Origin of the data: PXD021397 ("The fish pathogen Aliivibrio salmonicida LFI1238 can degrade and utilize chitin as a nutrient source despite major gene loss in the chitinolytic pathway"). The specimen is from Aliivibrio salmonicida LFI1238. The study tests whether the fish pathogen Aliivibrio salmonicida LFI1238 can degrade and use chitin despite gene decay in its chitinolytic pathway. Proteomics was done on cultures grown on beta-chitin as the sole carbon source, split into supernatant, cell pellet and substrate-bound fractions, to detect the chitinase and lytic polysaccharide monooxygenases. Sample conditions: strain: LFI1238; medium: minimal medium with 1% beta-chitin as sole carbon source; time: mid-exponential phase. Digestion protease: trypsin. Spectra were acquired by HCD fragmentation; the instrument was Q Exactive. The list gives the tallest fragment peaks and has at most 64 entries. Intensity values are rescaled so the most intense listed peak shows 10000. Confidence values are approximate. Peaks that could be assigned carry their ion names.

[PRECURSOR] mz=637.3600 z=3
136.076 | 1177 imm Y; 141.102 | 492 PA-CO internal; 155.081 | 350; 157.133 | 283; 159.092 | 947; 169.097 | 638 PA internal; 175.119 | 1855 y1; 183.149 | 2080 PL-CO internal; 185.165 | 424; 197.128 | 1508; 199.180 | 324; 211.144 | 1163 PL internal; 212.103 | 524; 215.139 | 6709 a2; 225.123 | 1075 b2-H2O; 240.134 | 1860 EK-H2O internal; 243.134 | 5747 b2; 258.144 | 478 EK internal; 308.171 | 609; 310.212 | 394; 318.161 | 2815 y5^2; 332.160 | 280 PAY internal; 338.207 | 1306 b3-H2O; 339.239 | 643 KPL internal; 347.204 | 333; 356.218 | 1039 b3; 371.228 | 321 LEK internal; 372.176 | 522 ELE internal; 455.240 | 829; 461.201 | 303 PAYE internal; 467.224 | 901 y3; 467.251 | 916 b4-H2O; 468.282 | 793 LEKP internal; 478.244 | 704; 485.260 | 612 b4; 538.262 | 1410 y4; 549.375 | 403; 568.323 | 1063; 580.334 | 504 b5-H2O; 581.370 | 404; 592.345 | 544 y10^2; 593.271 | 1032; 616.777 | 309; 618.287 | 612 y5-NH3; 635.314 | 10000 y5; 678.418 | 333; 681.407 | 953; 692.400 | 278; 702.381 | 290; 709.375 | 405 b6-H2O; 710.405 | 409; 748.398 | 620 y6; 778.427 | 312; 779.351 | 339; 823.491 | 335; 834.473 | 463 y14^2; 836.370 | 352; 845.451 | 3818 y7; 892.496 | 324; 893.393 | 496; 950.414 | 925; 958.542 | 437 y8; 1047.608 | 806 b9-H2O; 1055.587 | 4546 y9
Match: ELLELEKPLPLPAYER
Estimated confidence: confident
Competing matches: none
Mods: none | Calculated monoisotopic mass: 1909.0561 Da | Precursor error: +1.1 ppm | Intensity explained: 79% | Protein match: Glycine--tRNA ligase alpha subunit (glyQ, B6EGT2) | Species: Aliivibrio salmonicida | Precursor neutral mass: 1909.058 Da | Order taken from the database: E1-L2, L5-E6, Y14-E15